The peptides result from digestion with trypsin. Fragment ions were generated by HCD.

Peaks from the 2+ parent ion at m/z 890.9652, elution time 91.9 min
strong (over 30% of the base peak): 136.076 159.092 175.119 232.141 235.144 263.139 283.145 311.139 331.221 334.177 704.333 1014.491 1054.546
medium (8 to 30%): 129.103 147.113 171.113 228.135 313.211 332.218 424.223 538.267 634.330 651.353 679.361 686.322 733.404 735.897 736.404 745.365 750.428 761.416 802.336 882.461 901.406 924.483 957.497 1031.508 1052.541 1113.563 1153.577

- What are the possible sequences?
  YFLNLVLVDEEDRR
P(correct): 0.99

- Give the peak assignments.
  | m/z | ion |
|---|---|
| 136.076 | imm Y |
| 175.119 | y1+ |
| 228.135 | LN internal |
| 283.145 | a2+ |
| 311.139 | b2+ |
| 313.211 | y2-H2O+ |
| 331.221 | y2+ |
| 424.223 | b3+ |
| 538.267 | b4+ |
| 634.330 | b5-NH3+ |
| 651.353 | b5+ |
| 679.361 | y11++ |
| 686.322 | y5-H2O+ |
| 704.333 | y5+ |
| 733.404 | b6-NH3+ |
| 735.897 | y12++ |
| 736.404 | y12++ iso1 |
| 750.428 | b6+ |
| 802.336 | y6-NH3+ |
| 882.461 | parent-NH3++ |
| 901.406 | y7-NH3+ |
| 1014.491 | y8-NH3+ |
| 1031.508 | y8+ |
| 1113.563 | y9-NH3+ |